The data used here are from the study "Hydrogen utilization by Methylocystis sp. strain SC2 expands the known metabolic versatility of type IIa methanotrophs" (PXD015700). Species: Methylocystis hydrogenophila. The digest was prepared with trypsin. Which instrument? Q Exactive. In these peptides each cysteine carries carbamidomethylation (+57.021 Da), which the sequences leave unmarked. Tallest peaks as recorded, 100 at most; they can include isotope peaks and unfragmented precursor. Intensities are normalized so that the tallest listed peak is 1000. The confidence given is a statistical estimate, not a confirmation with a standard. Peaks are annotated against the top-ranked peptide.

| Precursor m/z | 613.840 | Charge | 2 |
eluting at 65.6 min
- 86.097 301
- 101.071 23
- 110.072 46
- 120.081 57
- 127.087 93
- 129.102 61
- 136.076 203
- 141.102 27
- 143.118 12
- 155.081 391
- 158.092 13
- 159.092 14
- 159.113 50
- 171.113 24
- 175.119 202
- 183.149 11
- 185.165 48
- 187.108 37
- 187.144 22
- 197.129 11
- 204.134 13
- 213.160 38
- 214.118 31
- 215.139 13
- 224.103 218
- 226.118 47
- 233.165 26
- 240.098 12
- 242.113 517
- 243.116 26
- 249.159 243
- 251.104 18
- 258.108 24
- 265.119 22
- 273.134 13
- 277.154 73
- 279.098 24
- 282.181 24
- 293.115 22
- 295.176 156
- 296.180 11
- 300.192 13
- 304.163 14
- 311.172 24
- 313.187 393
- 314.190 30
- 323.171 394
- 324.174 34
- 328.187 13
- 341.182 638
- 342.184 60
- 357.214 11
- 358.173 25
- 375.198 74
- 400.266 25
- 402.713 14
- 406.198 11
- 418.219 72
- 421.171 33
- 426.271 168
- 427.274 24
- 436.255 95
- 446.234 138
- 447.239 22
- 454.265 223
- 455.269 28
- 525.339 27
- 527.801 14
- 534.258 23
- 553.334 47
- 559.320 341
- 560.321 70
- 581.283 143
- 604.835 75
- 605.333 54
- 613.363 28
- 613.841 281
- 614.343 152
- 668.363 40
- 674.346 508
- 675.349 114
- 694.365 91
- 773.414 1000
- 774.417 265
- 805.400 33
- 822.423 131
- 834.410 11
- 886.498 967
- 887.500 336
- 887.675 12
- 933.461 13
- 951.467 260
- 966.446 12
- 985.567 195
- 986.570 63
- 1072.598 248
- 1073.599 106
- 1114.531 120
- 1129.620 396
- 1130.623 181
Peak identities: 175.119 y1+ +R; 304.163 y2+ +E; 375.198 y3+ +A; 446.234 y4+ +A; 559.320 y5+ +L; 674.346 y6+ +D; 773.414 y7+ +V; 886.498 y8+ +I; 985.567 y9+ +V; 1072.598 y10+ +S; 1129.620 y11+ +G; 155.081 b2+ +PG; 242.113 b3+ +S; 341.182 b4+ +V; 454.265 b5+ +I; 553.334 b6+ +V; 668.363 b7+ +D; 158.092 y1-NH3+; 358.173 y3-NH3+; 527.801 y10-H2O++; 224.103 b3-H2O+; 323.171 b4-H2O+; 436.255 b5-H2O+; 127.087 a2+; 214.118 a3+; 313.187 a4+; 426.271 a5+; 525.339 a6+; 604.835 p-H2O++; 613.841 p++; 159.113 SV-CO internal; 185.165 VI-CO internal; 187.108 SV internal; 213.160 VI internal; 282.181 SVI-H2O internal; 300.192 SVI internal; 328.187 IVD internal; 357.214 GSVI internal; 86.097 imm L/I; 243.116 b3+ iso1; 314.190 a4+ iso1; 324.174 b4-H2O+ iso1; 342.184 b4+ iso1; 427.274 a5+ iso1; 447.239 y4+ iso1; 455.269 b5+ iso1; 560.321 y5+ iso1; 605.333 p-H2O++ iso1; 614.343 p++ iso1; 675.349 y6+ iso1; 774.417 y7+ iso1; 887.500 y8+ iso1; 986.570 y9+ iso1; 1073.599 y10+ iso1; 1130.623 y11+ iso1
Best candidate: PGSVIVDLAAER
ID confidence: 99%
Formula: C53H91N15O18
Theoretical neutral mass: 1225.6667 Da
Intensity explained: 81%
Backbone bonds with an ion: 11 of 11
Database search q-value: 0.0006